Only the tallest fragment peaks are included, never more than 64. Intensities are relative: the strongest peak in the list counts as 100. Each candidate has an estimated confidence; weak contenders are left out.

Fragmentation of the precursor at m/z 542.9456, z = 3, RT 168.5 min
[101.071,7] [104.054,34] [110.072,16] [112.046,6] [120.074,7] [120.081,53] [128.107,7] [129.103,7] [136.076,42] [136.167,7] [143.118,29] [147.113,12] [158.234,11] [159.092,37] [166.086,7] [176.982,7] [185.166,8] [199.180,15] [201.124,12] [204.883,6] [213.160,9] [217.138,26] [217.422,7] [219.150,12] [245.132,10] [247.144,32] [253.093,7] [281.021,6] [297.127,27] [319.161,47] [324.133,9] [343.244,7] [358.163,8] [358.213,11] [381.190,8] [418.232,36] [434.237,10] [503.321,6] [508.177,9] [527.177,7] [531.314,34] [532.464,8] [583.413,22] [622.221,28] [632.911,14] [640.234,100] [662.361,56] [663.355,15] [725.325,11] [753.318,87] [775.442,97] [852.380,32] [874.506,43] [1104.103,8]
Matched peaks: 147.11 is y1 +K; 319.16 is y3 +GN(+0.98); 418.23 is y4 +V; 531.31 is y5 +L; 662.36 is y6 +M; 775.44 is y7 +I; 874.51 is y8 +V; 253.09 is b2 +DH; 324.13 is b3 +A; 640.23 is b6 +DSN; 753.32 is b7 +I; 852.38 is b8 +V; 129.10 is y1-H2O; 508.18 is b5-H2O; 622.22 is b6-H2O; 725.33 is a7; 185.17 is int IV-CO; 213.16 is int IV; 217.14 is int IM-CO; 245.13 is int IM; 104.05 is imm M; 110.07 is imm H
Likeliest peptide: DHADSNIVIMLVGN(+0.98)K
Conf.: 0.99
Runners-up: -
Chemical formula: C69H115N19O24S | Monoisotopic mass: 1625.8083 Da | Mass error: +4.1 ppm | Share of listed intensity explained: 61% | Bonds covered: 10 of 14 | Observed mass: 1625.815 Da

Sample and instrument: The sample was sourced from Homo sapiens. Cleavage enzyme: trypsin. Fragmentation used: HCD.